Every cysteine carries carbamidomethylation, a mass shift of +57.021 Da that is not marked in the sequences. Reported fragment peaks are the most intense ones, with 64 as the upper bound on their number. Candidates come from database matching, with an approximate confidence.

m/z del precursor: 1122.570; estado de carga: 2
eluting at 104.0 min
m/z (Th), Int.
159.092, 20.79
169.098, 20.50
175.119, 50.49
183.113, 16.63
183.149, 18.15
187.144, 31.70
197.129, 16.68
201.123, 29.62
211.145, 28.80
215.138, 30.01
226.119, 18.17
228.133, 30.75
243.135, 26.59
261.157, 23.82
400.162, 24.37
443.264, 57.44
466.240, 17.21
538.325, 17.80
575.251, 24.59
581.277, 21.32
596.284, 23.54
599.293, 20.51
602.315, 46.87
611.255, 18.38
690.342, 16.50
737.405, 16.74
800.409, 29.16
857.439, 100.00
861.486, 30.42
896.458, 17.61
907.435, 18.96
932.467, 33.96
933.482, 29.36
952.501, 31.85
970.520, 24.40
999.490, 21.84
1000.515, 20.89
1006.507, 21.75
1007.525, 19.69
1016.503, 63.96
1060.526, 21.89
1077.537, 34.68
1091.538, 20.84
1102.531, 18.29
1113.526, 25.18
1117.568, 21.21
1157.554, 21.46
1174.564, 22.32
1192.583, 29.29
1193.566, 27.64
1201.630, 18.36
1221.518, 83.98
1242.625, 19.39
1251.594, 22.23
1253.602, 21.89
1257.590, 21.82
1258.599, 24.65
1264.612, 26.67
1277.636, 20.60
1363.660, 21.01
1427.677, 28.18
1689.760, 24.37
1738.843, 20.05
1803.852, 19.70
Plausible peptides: {"TIGGILDFYM[+15.9949]FLGPTPEGATK": "good, 90%"}
Modified residues: oxidation on M10 | Monoisotopic mass: 2243.1184 Da | Matched intensity: 27% | Bonds covered: 9 of 20 | Taxon: Mus musculus | Neutral mass: 2243.125 Da | Order not fixed by the main ion series: T1-I2, G3-L6, D7-F8, P14-T15, P16-K21
Matched peaks:
- y9, 857.439
- y6, 602.315
- y10-H2O, 952.501
- a2, 187.144
- internal IGG, 228.133
- b2, 215.138
- y8, 800.409
- y13, 1427.677
- y12, 1264.612
- y10, 970.520
- y15, 1689.760
- y19-H2O++, 1006.507
- y11, 1117.568
- b2-H2O, 197.129

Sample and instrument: Organism: Mus musculus. The sample: strain: C57BL/6; material: jejunum enterocytes. Enzyme: trypsin. Acquired with HCD fragmentation.